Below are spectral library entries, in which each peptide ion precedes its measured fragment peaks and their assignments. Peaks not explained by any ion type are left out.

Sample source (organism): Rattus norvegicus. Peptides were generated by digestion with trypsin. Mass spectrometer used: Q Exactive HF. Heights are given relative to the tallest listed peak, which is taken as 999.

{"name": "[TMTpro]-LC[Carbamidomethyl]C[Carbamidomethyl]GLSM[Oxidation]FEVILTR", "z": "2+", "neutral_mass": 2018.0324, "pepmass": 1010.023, "mz_array": [120.081,175.119,259.140,276.167,305.214,372.225,389.251,390.303,418.298,502.335,578.329,601.403,710.366,730.446,738.360,795.381,877.515,880.470,908.466,967.503,995.495,1001.516,1047.583,1078.534,1124.522,1142.531,1160.668,1217.688,1225.602,1354.645,1377.720,1418.640,1453.714,1537.750,1601.749,1679.880,2019.035], "intensity_array": [81,240,80,54,204,52,99,201,461,79,140,228,62,56,92,189,158,115,399,78,167,55,213,82,69,53,65,229,48,183,201,73,125,494,92,47,999], "ion": ["immonium F","y1","y2-NH3","y2","intact tag","y3-NH3","y3","a1","b1","y4","b2","y5","a3","y6","b3","b4","y7","a5","b5","a6","b6","precursor-NH3 2+","y9-CH4SO","b7-CH4SO","b7-H2O","b7","y10-CH4SO","y11-CH4SO","b8-CH4SO","b9-CH4SO","y12-CH4SO","b9","b10-CH4SO","y13-CH4SO","y13","b12-CH4SO","precursor"]}
Estimated confidence: confident, 99%

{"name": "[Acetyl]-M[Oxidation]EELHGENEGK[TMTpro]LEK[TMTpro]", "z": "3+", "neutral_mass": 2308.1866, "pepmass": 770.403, "mz_array": [110.071,190.053,255.097,305.214,319.096,372.177,384.140,420.143,448.138,451.320,497.225,561.223,580.362,634.284,670.287,691.305,693.447,698.282,755.304,820.347,884.346,934.390,1063.432,1182.770,1311.813,1425.857,1536.884,1552.758,1554.900,1594.901,1611.920,1730.960,1748.978,1794.884,1862.064,2102.137,2120.149,2309.201], "intensity_array": [439,237,91,80,123,41,189,32,199,152,56,32,113,101,64,59,139,97,39,62,34,44,45,188,101,206,39,44,161,65,999,96,909,40,169,34,87,336], "ion": ["immonium H","b1","b2-CH4SO","intact tag","b2","internal EEL","b3-CH4SO","a3","b3","y1","b4-CH4SO","b4","y2","b5-CH4SO","a5","b6-CH4SO","y3","b5","b6","b7-CH4SO","b7","b8-CH4SO","b9-CH4SO","y5","y6","y7","y8-H2O","b11-CH4SO","y8","y9-NH3","y9","y10-H2O","y10","b13-CH4SO","y11","y13-H2O","y13","precursor"]}
Estimated confidence: confident, 99%

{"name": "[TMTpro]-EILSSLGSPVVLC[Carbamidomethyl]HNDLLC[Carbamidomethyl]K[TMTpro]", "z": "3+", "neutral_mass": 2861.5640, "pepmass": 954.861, "mz_array": [110.071,169.133,197.128,296.197,298.097,305.215,434.257,451.320,527.167,547.341,611.351,660.426,724.435,747.458,816.480,834.489,837.518,929.564,947.575,952.547,1004.596,1063.632,1066.589,1073.617,1091.628,1170.668,1188.679,1197.620,1203.647,1259.755,1269.740,1287.749,1345.663,1363.678,1386.820,1476.764,1499.899,1575.830,1659.935,1771.953,1858.986,1911.033,1916.007,2026.061,2111.148,2139.143,2203.153,2316.238,2412.273,2429.330,2862.576], "intensity_array": [199,132,129,79,40,141,228,398,57,206,378,259,286,175,172,225,233,178,247,235,328,69,390,244,722,75,59,49,498,35,42,278,39,385,142,310,40,169,61,294,56,81,94,249,70,116,61,59,51,48,999], "ion": ["immonium H","internal PV-CO","internal PV","internal PVV","internal C[Carbamidomethyl]H","intact tag","b1","y1","internal C[Carbamidomethyl]HND","b2","y2","b3","y3","b4","b5-H2O","b5","y4","b6-H2O","b6","y5","b7","a8","y6","b8-H2O","b8","b9-H2O","b9","b19-H2O 2+","y7","a10","b10-H2O","b10","y8-H2O","y8","b11","y9","b12","y10","b13","y12","y13","b15","y14","b16","a17","b17","y17","y18","b19","y19","precursor"]}
Estimated confidence: confident, 99%

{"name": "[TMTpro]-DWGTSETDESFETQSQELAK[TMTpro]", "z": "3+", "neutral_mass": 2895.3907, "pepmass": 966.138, "mz_array": [120.081,198.087,199.071,207.113,216.098,217.082,230.113,235.108,245.077,258.108,277.118,299.134,305.214,317.145,327.129,328.114,345.140,346.124,364.150,420.241,433.154,451.320,522.357,606.321,635.441,663.342,736.395,746.381,746.473,764.390,764.484,833.411,851.422,874.531,875.516,892.542,952.469,962.453,962.552,979.574,980.465,1063.501,1081.512,1089.623,1090.609,1107.634,1178.528,1196.539,1208.682,1297.589,1307.571,1325.582,1337.726,1384.618,1394.604,1412.614,1531.688,1541.672,1559.682,1670.713,1688.725], "intensity_array": [364,39,69,78,103,73,118,60,48,58,95,33,76,44,43,47,104,51,44,232,32,815,999,146,611,145,39,52,80,384,469,121,210,55,88,190,44,162,32,404,480,108,347,37,47,86,131,380,94,47,109,414,40,62,369,342,42,127,117,51,169], "ion": ["immonium F","internal QS-H2O","internal SE-H2O","internal SF-CO","internal QS","internal SE","internal TQ","internal SF","internal DE","internal QE","internal FE","internal TQS-H2O","intact tag","internal TQS","internal SQE-H2O","internal ETD-H2O","internal SQE","internal ETD","internal ESF","b1","internal SETD","y1","y2","b2","y3","b3","a4","b4-H2O","y4-H2O","b4","y4","b5-H2O","b5","y5-H2O","y5-NH3","y5","a6","b6-H2O","y6-NH3","y6","b6","b7-H2O","b7","y7-H2O","y7-NH3","y7","b8-H2O","b8","y8","a9","b9-H2O","b9","y9","a10","b10-H2O","b10","a11","b11-H2O","b11","b12-H2O","b12"]}
Estimated confidence: confident, 99%